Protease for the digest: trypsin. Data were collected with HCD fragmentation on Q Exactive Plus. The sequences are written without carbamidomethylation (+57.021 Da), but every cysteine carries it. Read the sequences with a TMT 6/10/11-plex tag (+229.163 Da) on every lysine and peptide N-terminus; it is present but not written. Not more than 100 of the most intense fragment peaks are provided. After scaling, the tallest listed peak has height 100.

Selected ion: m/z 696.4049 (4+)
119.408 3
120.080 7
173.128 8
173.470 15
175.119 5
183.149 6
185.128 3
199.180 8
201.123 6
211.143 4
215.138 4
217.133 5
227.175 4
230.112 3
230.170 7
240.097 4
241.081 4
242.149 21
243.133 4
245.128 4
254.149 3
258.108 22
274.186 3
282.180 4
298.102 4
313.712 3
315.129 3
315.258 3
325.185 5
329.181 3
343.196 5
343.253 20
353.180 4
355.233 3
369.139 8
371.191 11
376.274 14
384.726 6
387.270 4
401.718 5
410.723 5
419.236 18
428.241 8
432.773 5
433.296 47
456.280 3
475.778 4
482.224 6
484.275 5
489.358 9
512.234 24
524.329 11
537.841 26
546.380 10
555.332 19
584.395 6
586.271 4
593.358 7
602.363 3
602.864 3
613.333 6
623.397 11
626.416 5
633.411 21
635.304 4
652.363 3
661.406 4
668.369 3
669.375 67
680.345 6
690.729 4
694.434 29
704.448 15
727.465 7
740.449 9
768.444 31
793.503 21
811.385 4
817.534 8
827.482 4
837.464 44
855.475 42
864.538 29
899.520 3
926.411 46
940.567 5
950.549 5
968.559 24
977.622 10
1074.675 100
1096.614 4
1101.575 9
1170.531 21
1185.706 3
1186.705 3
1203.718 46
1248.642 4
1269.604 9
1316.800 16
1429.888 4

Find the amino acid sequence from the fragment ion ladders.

Given a precursor m/z of 696.4049 and a charge of 4+, the neutral mass equals 2781.590 Da.

y ladder from the C-terminus, baseline water + proton = 19.018:
y1 175.119: +156.101 = R
y2 274.186: +99.067 = V
y3 387.270: +113.084 = L/I
y4 524.329: +137.059 = H
y5 623.397: +99.068 = V
y6 694.434: +71.037 = A
y7 793.503: +99.069 = V
y8 864.538: +71.035 = A
y9 977.622: +113.084 = L/I
y10 1074.675: +97.053 = P
y11 1203.718: +129.043 = E
y12 1316.800: +113.082 = L/I
y13 1429.888: +113.088 = L/I
MH+ exceeds the last y ion by 1352.71, corresponding to a stretch of undetermined residues

b series read N-terminus first; origin at a proton (1.007):
b1 343.253: +342.246 = L/I with the terminal +229.16
b3 555.332: +212.079 = a gap (could be D + P, in either order)
b4 669.375: +114.043 = N
b5 768.444: +99.069 = V
b6 855.475: +87.031 = S
b7 968.559: +113.084 = L/I
b8 1096.614: +128.055 = Q

From b 1096.614, y 1429.888 and the neutral mass: 257.10 = a gap (could be A + W, or C(+57.02) + P, or E + Q, in either order)

Partial sequence: L[gap 212.079]NVSLQ[gap 257.10]LLEPLAVAVHLVR. L = Leu or Ile.

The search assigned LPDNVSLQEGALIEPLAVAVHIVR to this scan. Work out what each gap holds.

PD accounts for the 212.079 gap (calc. 212.080).
EGA accounts for the 257.10 gap (calc. 257.101).
The peptide's calculated mass is 2781.596 Da.

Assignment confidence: confident
Ions assigned: {"int. SL-28": 173.128, "y_1": 175.119, "int. PL-28": 183.149, "int. AL": 185.128, "int. LI-28": 199.180, "int. SL": 201.123, "int. PL": 211.143, "int. IE-28": 215.138, "int. LI": 227.175, "int. QE-28": 230.112, "intact tag": 230.170, "int. QE-18": 240.097, "int. LQ": 242.149, "int. IE": 243.133, "int. QE": 258.108, "y_2": 274.186, "int. PLA": 282.180, "int. QEG": 315.129, "a_1": 315.258, "int. SLQ": 329.181, "b_1": 343.253, "int. LQE-18": 353.180, "int. GALI": 355.233, "int. LQE": 371.191, "y_3": 387.270, "y_8^2": 432.773, "y_4": 524.329, "y_10^2": 537.841, "b_3": 555.332, "y_11-18^2": 593.358, "y_11^2": 602.363, "y_11^2 13C": 602.864, "y_5": 623.397, "b_4": 669.375, "y_6": 694.434, "a_5": 740.449, "b_5": 768.444, "y_7": 793.503, "a_6": 827.482, "b_6-18": 837.464, "b_6": 855.475, "y_8": 864.538, "y_17-17^2": 899.520, "a_7": 940.567, "b_7-18": 950.549, "b_7": 968.559, "y_9": 977.622, "y_10": 1074.675, "b_8": 1096.614, "y_11-18": 1185.706, "y_11-18 13C": 1186.705, "y_11": 1203.718, "y_12": 1316.800, "y_13": 1429.888}